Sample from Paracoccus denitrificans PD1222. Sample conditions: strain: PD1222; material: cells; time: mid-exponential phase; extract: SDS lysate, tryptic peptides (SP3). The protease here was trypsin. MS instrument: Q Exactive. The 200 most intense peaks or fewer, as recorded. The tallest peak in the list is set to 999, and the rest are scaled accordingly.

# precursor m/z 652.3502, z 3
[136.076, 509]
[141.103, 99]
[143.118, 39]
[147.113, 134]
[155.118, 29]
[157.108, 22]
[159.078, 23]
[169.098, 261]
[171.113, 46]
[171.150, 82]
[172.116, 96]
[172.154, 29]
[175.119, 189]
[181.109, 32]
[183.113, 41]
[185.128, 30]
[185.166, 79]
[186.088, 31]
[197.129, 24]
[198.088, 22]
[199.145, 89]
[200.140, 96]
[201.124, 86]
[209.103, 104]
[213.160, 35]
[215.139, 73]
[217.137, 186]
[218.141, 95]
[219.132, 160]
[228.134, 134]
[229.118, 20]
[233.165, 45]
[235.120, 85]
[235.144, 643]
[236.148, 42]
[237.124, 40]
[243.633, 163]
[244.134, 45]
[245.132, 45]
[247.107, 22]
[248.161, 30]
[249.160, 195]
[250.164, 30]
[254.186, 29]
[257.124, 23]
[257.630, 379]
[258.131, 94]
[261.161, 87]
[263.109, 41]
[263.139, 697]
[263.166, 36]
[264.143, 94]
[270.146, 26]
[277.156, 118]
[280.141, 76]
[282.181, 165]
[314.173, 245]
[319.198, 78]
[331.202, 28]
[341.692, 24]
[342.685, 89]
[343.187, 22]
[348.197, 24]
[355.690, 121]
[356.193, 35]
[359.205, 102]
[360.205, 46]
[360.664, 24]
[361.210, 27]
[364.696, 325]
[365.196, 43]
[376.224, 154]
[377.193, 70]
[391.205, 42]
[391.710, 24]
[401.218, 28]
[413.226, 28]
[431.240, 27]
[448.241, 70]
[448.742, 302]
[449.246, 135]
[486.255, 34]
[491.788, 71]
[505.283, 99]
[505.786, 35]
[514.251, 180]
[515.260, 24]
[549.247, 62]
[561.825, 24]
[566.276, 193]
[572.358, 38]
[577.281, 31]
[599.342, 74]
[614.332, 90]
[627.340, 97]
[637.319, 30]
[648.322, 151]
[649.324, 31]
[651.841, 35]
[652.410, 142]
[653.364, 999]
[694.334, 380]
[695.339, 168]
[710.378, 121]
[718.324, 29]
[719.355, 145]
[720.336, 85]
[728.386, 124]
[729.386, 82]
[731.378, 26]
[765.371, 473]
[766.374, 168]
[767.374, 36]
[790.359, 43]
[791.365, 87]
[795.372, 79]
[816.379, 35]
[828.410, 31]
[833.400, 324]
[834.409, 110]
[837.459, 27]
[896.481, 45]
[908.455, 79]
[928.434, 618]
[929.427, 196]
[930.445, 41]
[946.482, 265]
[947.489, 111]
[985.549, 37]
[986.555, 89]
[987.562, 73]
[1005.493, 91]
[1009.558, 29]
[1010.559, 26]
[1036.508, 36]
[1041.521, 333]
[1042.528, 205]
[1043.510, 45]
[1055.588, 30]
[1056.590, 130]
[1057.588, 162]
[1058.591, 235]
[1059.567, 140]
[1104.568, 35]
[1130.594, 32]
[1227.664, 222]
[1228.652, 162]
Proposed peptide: HAAPHLTPAILNAAEEATK, firm
Mods: none; Mass error: +0.8 ppm; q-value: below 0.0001
Annotated peaks:
y1+ 147.113
a2+ 181.109
b2+ 209.103
y2+ 248.161
internal NAA 257.124
b5++ 257.630
b5++ isotope 258.131
internal TPA 270.146
b3+ 280.141
internal PAI 282.181
b6++ 314.173
y3+ 319.198
b7-H2O++ 355.690
b7-H2O++ isotope 356.193
b7++ 364.696
b7++ isotope 365.196
b4+ 377.193
b8++ 413.226
y4+ 448.241
b9++ 448.742
b9++ isotope 449.246
a5+ 486.255
b10++ 505.283
b10++ isotope 505.786
b5+ 514.251
b11++ 561.825
y5+ 577.281
a6+ 599.342
y12++ 614.332
b6+ 627.340
y6+ 648.322
y6+ isotope 649.324
b7-H2O+ 710.378
y7+ 719.355
b7+ 728.386
b7+ isotope 729.386
y8-NH3+ 816.379
y8+ 833.400
y8+ isotope 834.409
b9+ 896.481
y9+ 946.482
y9+ isotope 947.489
b10+ 1009.558
b10+ isotope 1010.559
y10+ 1059.567
y11+ 1130.594
y12+ 1227.664